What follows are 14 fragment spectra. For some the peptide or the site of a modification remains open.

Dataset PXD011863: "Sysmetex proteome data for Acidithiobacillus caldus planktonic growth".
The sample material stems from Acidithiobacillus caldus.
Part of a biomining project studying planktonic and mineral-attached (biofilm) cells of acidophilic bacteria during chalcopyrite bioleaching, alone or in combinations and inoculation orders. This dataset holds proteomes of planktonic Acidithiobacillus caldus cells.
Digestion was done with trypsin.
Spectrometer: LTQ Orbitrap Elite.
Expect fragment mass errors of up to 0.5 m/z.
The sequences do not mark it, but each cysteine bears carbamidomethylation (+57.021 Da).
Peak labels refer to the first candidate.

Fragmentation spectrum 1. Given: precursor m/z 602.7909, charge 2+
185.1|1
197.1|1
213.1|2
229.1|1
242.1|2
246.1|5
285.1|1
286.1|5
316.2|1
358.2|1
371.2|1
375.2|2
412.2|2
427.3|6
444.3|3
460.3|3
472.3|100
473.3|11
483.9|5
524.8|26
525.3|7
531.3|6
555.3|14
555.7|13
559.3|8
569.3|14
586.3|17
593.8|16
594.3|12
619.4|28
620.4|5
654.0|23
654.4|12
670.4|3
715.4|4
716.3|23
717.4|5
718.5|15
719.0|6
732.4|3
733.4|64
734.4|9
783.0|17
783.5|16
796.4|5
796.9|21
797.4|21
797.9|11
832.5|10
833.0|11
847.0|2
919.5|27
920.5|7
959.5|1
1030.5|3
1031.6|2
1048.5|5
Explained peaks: 246.1 -> y2 +AR, 375.2 -> y3 +E, 472.3 -> y4 +P, 619.4 -> y5 +F, 734.4 -> y6 +N[Deamidated], 1048.5 -> y8 +QW, 524.8 -> y8 2+, 586.3 -> b5, 733.4 -> b6 +F, 959.5 -> b8 +PE, 358.2 -> y3-NH3, 569.3 -> b5-NH3, 715.4 -> b6-H2O, 716.3 -> b6-NH3 or y6-H2O, 593.8 -> precursor-H2O 2+, 473.3 -> y4 M+1, 620.4 -> y5 M+1
Likeliest peptide: GVQWN[Deamidated]FPEAR (confidence 0.70); or GVQ[Deamidated]WNFPEAR (confidence 0.30)
Same sequence; the site is what is uncertain.

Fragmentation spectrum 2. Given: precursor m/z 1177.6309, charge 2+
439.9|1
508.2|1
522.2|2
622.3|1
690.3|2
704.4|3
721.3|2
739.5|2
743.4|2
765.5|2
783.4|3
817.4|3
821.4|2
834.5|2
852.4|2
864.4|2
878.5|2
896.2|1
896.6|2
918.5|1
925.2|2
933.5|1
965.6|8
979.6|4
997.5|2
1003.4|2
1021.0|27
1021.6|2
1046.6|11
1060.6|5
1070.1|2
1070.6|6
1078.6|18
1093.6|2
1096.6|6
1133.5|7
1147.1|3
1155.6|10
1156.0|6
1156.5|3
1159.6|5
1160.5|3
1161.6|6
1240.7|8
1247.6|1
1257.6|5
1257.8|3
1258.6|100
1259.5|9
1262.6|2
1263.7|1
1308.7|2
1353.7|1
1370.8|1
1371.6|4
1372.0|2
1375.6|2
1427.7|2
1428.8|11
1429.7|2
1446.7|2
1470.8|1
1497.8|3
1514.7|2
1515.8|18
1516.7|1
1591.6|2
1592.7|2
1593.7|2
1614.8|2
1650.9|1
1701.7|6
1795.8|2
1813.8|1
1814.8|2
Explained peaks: 704.4 -> y8, 817.4 -> y9 +L, 1046.6 -> y12 +GAT, 1161.6 -> y13 +N[Deamidated], 1258.6 -> y14 +P, 1371.6 -> y15 +L, 1428.8 -> y16 +G, 1515.8 -> y17 +S, 1614.8 -> y18 +V, 1701.7 -> y19 +S, 1021.0 -> y22 2+ +PEL, 1070.6 -> y23 2+ +V, 1096.6 -> b11, 1308.7 -> b13 +PN[Deamidated], 1650.9 -> b17, 1240.7 -> y14-H2O, 1497.8 -> y17-H2O, 821.4 -> b8-H2O, 965.6 -> b10-H2O, 1078.6 -> b11-H2O, 1259.5 -> y14 M+1, 1429.7 -> y16 M+1, 1516.7 -> y17 M+1
Likeliest peptide: LTVPELSVSGLPN[Deamidated]GATLSGGGIASR (confidence 0.98)
Explained intensity: 68%

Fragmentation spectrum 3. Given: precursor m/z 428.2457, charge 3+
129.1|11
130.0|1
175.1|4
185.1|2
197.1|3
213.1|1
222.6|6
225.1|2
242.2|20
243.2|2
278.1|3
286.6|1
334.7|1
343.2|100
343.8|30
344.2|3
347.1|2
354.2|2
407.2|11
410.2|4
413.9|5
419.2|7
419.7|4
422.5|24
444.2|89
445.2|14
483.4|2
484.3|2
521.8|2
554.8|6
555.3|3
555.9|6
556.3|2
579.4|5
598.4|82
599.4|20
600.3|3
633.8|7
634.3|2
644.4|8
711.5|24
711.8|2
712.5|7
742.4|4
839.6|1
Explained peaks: 175.1 -> y1 +R, 347.1 -> y3 +GD, 444.2 -> y4 +P, 222.6 -> y4 2+, 343.2 -> y6 2+ +LK, 242.2 -> b4 2+, 598.4 -> b5 +D, 711.5 -> b6 +L, 839.6 -> b7 +K, 554.8 -> b10 2+ +PGD, 422.5 -> precursor-H2O 3+, 445.2 -> y4 M+1, 599.4 -> b5 M+1
Likeliest peptide: [Carbamyl]-VRALDLKPGDR (confidence 0.80)

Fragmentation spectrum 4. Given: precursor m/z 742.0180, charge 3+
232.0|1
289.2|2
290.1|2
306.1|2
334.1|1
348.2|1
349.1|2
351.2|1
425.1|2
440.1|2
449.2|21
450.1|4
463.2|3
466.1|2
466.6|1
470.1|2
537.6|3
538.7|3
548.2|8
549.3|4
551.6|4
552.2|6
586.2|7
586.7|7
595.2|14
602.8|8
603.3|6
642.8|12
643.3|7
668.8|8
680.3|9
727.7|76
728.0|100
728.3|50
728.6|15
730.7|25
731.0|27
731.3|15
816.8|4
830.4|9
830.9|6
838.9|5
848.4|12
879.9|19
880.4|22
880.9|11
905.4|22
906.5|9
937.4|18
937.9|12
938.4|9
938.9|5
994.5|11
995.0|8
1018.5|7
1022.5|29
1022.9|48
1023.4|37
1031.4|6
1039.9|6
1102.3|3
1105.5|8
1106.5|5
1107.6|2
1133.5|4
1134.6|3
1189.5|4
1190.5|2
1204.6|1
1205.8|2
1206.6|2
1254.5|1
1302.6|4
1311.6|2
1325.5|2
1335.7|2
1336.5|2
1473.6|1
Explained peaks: 289.2 -> y3 +AAK, 449.2 -> y4 +C, 548.2 -> y5 +V, 848.4 -> y7 +NW, 905.4 -> y8 +G, 1018.5 -> y9 +L, 1105.5 -> y10 +S, 880.4 -> y15 2+, 937.4 -> y16 2+ +D, 994.5 -> y17 2+ +L, 1022.9 -> y18 2+ +G, 1206.6 -> b10, 838.9 -> b14 2+, 1189.5 -> b10-NH3, 1302.6 -> b11-NH3, 995.0 -> b17-H2O 2+, 595.2 -> b10-NH3 2+ or b10-H2O 2+, 680.3 -> b12-NH3 2+ or b12-H2O 2+, 450.1 -> y4 M+1, 906.5 -> y8 M+1, 1106.5 -> y10 M+1, 1190.5 -> b10-NH3 M+1
Likeliest peptide: [Carbamyl]-HGLDNYRGYSLGNWVCAAK (confidence 0.85)
Explained intensity: 29%

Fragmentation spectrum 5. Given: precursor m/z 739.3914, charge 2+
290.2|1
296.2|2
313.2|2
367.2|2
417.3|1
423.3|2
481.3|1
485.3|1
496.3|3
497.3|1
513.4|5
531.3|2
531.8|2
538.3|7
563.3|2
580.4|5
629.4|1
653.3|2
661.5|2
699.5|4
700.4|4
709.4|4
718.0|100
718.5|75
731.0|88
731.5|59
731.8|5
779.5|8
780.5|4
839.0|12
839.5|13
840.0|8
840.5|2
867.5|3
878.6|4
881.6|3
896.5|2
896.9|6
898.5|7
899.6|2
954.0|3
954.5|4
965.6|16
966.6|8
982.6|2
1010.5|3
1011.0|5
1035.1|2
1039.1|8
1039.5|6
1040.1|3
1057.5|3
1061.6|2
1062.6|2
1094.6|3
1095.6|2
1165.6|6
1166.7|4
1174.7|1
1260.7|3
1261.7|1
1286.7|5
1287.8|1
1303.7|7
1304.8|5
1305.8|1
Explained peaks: 417.3 -> y3 +LER, 580.4 -> y4 +Y, 779.5 -> y6 +AQ, 878.6 -> y7 +V, 965.6 -> y8 +S, 1094.6 -> y9 +E, 1165.6 -> y10 +A, 661.5 -> y11 2+ +R, 513.4 -> b4, 699.5 -> b6 +SV, 898.5 -> b8 +AQ, 1061.6 -> b9 +Y, 1174.7 -> b10 +L, 496.3 -> b4-NH3, 881.6 -> b8-NH3, 1286.7 -> b11-NH3, 497.3 -> b4-NH3 M+1, 780.5 -> y6 M+1, 899.6 -> b8 M+1, 966.6 -> y8 M+1, 1095.6 -> y9 M+1, 1166.7 -> y10 M+1, 1287.8 -> b11-NH3 M+1
Likeliest peptide: [Carbamyl]-LRAESVAQYLER (confidence 0.85)
Explained intensity: 17%

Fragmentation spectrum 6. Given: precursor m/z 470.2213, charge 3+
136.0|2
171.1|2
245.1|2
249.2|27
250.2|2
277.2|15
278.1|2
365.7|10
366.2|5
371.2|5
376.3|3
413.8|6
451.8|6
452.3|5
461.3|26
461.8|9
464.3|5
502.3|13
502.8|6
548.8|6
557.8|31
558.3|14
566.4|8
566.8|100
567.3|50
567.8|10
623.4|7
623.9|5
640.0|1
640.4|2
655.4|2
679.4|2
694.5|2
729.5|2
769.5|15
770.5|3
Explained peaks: 365.7 -> y6 2+, 451.8 -> y8 2+ +GN[Deamidated], 502.3 -> y9 2+ +T, 566.8 -> y10 2+ +E, 623.4 -> y11 2+ +L, 277.2 -> b2 +YL, 679.4 -> b6, 557.8 -> y10-H2O 2+, 249.2 -> a2, 464.3 -> precursor-H2O 3+
Likeliest peptide: YLETGN[Deamidated]AHEFAR (confidence 0.85)
Explained intensity: 53%

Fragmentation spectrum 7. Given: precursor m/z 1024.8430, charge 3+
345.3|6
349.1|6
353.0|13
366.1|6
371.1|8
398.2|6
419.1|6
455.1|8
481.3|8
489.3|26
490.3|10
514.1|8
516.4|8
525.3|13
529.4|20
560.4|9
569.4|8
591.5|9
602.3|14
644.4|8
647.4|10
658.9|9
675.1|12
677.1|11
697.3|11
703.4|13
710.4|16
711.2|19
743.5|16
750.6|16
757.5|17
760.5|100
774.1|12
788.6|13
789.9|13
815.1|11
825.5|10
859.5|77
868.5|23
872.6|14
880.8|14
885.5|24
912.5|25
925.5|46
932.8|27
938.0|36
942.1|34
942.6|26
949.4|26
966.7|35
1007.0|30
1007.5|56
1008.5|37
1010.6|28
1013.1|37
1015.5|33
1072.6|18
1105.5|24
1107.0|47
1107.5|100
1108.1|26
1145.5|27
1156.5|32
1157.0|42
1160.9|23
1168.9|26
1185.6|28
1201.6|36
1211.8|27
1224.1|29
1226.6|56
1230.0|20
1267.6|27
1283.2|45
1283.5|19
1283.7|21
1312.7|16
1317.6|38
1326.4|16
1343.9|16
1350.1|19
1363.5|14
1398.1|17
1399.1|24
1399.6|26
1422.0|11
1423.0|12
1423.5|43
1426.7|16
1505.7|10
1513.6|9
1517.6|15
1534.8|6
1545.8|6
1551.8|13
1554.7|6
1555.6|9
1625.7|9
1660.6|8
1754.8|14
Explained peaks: 489.3 -> y4, 602.3 -> y5 +L, 703.4 -> y6 +T, 760.5 -> y7 +G, 859.5 -> y8 +V, 1072.6 -> y10 +NV, 1317.6 -> y12 +NM, 1517.6 -> y14 +AE, 912.5 -> b9, 1554.7 -> b16, 1625.7 -> b17 +A, 1754.8 -> b18 +E, 1107.5 -> b22 2+, 1157.0 -> b23 2+ +V, 743.5 -> y7-NH3, 1226.6 -> b25-H2O 2+, 1283.2 -> b26-H2O 2+, 398.2 -> a5, 1350.1 -> b27 2+ or y26-H2O 2+, 490.3 -> y4 M+1
Likeliest peptide: GVTPAQVQMGIQSGAEAENMNVVGTLDVQK via the M+1 peak (confidence 0.90)
Explained intensity: 30%

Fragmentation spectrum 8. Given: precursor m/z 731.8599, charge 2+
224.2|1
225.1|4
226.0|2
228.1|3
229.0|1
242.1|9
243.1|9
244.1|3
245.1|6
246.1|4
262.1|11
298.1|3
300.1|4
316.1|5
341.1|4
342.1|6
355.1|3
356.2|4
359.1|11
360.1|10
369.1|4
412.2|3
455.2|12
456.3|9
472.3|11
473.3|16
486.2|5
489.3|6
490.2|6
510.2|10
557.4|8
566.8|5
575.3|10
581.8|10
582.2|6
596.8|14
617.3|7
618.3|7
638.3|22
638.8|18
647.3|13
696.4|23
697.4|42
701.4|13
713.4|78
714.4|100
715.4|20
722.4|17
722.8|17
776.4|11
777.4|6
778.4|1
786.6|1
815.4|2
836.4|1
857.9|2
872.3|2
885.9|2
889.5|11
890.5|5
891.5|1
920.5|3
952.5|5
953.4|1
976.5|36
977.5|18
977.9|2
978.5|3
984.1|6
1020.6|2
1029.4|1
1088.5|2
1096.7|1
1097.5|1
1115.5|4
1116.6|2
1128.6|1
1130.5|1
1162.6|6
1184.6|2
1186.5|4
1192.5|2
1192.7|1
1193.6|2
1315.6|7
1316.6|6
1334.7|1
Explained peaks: 510.2 -> y4, 647.3 -> y5 +H, 776.4 -> y6 +E, 889.5 -> y7 +L, 976.5 -> y8 +S, 1162.6 -> y9 +W, 581.8 -> y9 2+, 638.3 -> y10 2+ +L, 300.1 -> b3 +ADL, 486.2 -> b4 +W, 815.4 -> b7 +SLE, 952.5 -> b8 +H, 1115.5 -> b9 +Y, 1186.5 -> b10 +A, 1315.6 -> b11 +E, 1097.5 -> b9-H2O, 722.4 -> precursor-H2O 2+, 777.4 -> y6 M+1, 890.5 -> y7 M+1, 953.4 -> b8 M+1, 977.5 -> y8 M+1, 1116.6 -> b9 M+1, 1316.6 -> b11 M+1
Likeliest peptide: ADLWSLEHYAEK via the M+1 peak (confidence 0.90)
Explained intensity: 26%

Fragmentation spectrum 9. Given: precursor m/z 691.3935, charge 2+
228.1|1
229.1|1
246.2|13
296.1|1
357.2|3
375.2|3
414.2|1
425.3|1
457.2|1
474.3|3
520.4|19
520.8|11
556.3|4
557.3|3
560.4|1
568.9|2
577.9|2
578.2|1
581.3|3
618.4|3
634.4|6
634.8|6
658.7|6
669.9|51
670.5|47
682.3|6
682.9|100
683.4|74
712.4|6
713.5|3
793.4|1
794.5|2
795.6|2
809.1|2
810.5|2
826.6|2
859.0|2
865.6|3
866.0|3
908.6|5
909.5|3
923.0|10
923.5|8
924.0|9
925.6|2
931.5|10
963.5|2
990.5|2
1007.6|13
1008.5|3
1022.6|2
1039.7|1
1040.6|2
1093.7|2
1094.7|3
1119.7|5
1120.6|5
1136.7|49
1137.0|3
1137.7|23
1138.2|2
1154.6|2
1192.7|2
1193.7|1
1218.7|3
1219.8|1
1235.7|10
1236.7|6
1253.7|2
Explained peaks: 246.2 -> y2 +VK, 375.2 -> y3 +E, 474.3 -> y4 +V, 670.5 -> y6 +PV, 826.6 -> y7 +R, 520.4 -> y9 2+ +NV, 634.4 -> y11 2+ +ID, 556.3 -> b5, 712.4 -> b6 +R, 1007.6 -> b9 +PVV, 1136.7 -> b10 +E, 1235.7 -> b11 +V, 618.4 -> b11 2+, 357.2 -> y3-H2O, 1119.7 -> b10-NH3, 1218.7 -> b11-NH3, 713.5 -> b6 M+1, 1008.5 -> b9 M+1, 1120.6 -> b10-NH3 M+1, 1219.8 -> b11-NH3 M+1, 1236.7 -> b11 M+1
Likeliest peptide: [Carbamyl]-AIDNVRPVVEVK (confidence 0.90)
Explained intensity: 35%

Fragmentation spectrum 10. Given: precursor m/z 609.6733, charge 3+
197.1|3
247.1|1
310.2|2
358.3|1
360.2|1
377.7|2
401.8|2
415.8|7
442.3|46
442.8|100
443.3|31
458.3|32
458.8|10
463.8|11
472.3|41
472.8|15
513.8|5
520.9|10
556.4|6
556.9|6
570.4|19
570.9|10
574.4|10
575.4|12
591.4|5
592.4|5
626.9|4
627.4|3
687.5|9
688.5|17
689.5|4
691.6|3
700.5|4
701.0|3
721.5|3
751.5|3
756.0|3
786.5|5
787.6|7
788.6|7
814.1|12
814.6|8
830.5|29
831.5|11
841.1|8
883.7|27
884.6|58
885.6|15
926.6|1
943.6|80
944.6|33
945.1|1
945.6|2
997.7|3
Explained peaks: 575.4 -> y5, 688.5 -> y6 +L, 787.6 -> y7 +V, 884.6 -> y8 +P, 442.8 -> y8 2+, 997.7 -> y9 +L, 700.5 -> y12 2+ +RDM, 814.1 -> y14 2+ +NI, 830.5 -> b7, 415.8 -> b7 2+, 943.6 -> b8 +L, 472.3 -> b8 2+, 520.9 -> b9 2+ +P, 570.4 -> b10 2+ +V, 626.9 -> b11 2+ +L, 756.0 -> b13 2+ +EQ[Deamidated], 841.1 -> b15 2+ +VA, 689.5 -> y6 M+1, 831.5 -> b7 M+1, 885.6 -> y8 M+1, 944.6 -> b8 M+1
Likeliest peptide: ISNIRDMLPVLEQ[Deamidated]VAK (confidence 0.90)
Explained intensity: 63%

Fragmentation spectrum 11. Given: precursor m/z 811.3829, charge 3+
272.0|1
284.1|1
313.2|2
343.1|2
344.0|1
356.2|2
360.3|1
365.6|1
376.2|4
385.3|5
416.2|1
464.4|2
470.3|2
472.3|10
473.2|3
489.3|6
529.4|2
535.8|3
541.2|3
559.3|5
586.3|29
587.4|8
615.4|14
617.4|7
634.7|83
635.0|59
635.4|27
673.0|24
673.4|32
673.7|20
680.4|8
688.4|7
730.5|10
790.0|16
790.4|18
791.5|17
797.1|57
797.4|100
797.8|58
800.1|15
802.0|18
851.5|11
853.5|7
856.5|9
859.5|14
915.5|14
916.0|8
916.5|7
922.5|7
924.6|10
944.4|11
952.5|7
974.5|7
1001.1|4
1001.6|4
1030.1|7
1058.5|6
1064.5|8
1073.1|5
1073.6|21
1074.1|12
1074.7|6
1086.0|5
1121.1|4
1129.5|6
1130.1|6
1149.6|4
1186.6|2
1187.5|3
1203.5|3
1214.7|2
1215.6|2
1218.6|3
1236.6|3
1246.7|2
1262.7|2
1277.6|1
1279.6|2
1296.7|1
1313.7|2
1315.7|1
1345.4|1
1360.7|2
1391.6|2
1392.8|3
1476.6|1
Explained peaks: 529.4 -> y4, 586.3 -> y5 +G, 974.5 -> y9, 1073.6 -> y10 +V, 615.4 -> y11 2+ +R, 634.7 -> y16 3+, 673.4 -> y17 3+ +D, 1203.5 -> b10, 859.5 -> b15 2+, 952.5 -> b17 2+ +EG, 635.4 -> b17 3+, 1001.1 -> b18 2+ +P, 1129.5 -> b20 2+ +WA, 856.5 -> y8-NH3, 800.1 -> b14-H2O 2+, 587.4 -> y5 M+1
Likeliest peptide: [Carbamyl]-VTGDDWSRNERVTGTEGPWAR (confidence 0.30)

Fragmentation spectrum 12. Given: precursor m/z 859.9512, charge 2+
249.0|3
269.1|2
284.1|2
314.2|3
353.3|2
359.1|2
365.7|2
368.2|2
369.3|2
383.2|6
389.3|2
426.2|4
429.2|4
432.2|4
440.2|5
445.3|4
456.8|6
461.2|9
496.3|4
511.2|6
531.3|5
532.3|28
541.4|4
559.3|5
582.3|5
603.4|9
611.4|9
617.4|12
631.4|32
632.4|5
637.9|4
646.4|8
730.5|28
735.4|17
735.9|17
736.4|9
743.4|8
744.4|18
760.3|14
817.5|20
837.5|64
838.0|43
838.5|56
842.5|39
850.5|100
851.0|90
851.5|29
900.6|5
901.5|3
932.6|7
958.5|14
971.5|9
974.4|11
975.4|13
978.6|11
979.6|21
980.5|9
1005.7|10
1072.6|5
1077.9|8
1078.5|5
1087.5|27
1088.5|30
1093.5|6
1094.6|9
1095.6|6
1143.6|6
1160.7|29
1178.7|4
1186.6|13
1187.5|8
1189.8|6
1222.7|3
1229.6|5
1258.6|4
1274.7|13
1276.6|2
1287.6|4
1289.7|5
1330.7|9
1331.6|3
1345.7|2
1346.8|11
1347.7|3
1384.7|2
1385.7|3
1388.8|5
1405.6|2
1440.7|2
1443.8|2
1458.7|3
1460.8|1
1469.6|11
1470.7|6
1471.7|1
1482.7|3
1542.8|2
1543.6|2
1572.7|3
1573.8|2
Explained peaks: 432.2 -> y3 +K[Carbamyl]NK, 730.5 -> y6 +GLQ, 932.6 -> y8 +TT, 532.3 -> y9 2+ +M, 1160.7 -> y10 +P, 1274.7 -> y11 +N, 637.9 -> y11 2+, 760.3 -> y13 2+ +IM, 314.2 -> b3 +SLI, 445.3 -> b4 +M, 559.3 -> b5 +N, 1287.6 -> b12, 1458.7 -> b13 +K[Carbamyl], 1572.7 -> b14 +N, 1143.6 -> y10-NH3, 1388.8 -> y12-NH3, 541.4 -> b5-H2O, 971.5 -> b9-H2O, 531.3 -> a5, 850.5 -> precursor-H2O 2+, 1573.8 -> b14 M+1
Likeliest peptide: SLIMNPMTTGLQK[Carbamyl]NK (confidence 0.20); or SLIMNPMTTGLQKNK[Carbamyl] (confidence 0.05)
Same sequence; the site is what is uncertain.

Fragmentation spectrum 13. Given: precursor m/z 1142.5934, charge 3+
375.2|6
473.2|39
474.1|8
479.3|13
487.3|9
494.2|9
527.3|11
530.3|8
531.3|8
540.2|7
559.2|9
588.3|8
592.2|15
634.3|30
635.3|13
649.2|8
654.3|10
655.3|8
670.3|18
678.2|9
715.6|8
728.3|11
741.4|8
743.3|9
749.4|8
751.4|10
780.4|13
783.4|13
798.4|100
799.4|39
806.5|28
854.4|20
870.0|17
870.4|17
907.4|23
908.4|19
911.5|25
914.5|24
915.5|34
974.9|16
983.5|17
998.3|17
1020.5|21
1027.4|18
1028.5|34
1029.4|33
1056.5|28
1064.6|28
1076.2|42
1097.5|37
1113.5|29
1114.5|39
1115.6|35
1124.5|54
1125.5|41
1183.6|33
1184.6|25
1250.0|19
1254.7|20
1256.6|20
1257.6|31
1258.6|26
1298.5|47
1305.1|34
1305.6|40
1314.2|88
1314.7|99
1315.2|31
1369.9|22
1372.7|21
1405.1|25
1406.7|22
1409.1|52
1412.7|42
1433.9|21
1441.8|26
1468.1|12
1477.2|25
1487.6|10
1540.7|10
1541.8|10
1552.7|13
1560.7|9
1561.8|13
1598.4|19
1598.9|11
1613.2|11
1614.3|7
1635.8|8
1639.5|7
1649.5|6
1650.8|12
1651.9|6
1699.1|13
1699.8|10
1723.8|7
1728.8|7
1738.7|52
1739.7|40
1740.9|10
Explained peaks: 473.2 -> y5, 588.3 -> y6 +D, 798.4 -> y8 +PL, 911.5 -> y9 +I, 1183.6 -> y12 +SGQ, 1409.1 -> y27 2+, 1613.2 -> y31 2+, 1076.2 -> y31 3+, 870.4 -> b17 2+, 983.5 -> b19 2+ +LL, 1257.6 -> b24 2+, 1314.2 -> b25 2+ +I, 1477.2 -> b28 2+ +PLD, 1560.7 -> b30 2+ +PA, 780.4 -> y8-H2O, 1441.8 -> y14-H2O, 1097.5 -> b11-H2O, 1412.7 -> b14-H2O, 1305.1 -> b25-H2O 2+, 592.2 -> b6-NH3 or y12 2+, 474.1 -> y5 M+1, 799.4 -> y8 M+1, 1184.6 -> y12 M+1
Likeliest peptide: QAPQAIGAYSQAMIHGDLLYLSGQIPLDPATGK via the M+1 peak (confidence 0.90)
Explained intensity: 33%

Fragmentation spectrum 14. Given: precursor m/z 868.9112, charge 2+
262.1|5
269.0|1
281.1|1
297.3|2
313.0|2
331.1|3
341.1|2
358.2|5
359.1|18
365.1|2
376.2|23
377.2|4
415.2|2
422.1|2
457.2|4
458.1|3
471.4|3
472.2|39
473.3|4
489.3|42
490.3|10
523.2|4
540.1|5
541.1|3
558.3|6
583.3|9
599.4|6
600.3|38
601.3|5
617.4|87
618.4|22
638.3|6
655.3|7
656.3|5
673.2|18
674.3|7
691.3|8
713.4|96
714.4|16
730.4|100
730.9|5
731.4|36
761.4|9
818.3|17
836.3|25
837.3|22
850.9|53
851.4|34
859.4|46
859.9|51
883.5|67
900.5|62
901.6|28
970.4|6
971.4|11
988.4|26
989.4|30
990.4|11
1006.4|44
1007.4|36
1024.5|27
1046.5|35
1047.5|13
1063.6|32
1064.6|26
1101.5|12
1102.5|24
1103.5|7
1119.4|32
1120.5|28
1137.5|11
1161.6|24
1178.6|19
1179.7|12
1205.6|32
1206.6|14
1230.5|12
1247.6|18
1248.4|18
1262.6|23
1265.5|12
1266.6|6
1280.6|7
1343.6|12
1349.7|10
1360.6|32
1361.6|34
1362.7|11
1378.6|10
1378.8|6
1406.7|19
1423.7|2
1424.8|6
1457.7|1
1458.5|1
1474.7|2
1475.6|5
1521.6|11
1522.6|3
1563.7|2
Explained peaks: none made
Likeliest peptide: none found